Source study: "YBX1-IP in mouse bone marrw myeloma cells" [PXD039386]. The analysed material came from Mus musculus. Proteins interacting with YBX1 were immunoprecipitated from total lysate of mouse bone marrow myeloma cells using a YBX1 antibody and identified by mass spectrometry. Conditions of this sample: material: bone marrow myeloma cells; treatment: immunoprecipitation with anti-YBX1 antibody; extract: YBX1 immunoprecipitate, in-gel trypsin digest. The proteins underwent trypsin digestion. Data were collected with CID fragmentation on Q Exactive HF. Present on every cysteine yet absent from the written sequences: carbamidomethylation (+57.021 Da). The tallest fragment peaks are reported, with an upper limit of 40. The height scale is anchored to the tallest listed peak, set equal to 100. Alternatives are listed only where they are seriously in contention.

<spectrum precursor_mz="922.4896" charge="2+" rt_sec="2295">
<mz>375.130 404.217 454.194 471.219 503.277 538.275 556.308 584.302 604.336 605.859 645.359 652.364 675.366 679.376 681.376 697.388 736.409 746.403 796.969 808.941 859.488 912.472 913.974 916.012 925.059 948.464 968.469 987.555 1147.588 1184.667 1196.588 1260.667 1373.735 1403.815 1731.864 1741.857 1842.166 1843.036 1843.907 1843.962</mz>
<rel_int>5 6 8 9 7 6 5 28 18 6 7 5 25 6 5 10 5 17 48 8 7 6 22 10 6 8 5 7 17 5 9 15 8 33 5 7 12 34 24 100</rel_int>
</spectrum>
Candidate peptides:
1. LDNGALLCQLAATVQEK 99%
Chemical formula: C78H134N22O27S; Calculated monoisotopic mass: 1842.9509 Da; Matched intensity: 56%; Bonds covered: 10 of 16; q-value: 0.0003; From protein: Growth arrest-specific protein 2 (Gas2, P11862); Protein positions: 62-78; Species: Mus musculus; Order taken from the database: L1-A5, Q15-K17
Ion assignments:
y3: 404.217
b5-NH3: 454.194
b5: 471.219
y4: 503.277
a6: 556.308
b6: 584.302
y5: 604.336
y6: 675.366
b7-H2O: 679.376
b7: 697.388
y7: 746.403
y8: 859.488
precursor-NH3++: 913.974
b9-NH3: 968.469
y9: 987.555
y10: 1147.588
y11: 1260.667
y12: 1373.735
precursor: 1843.962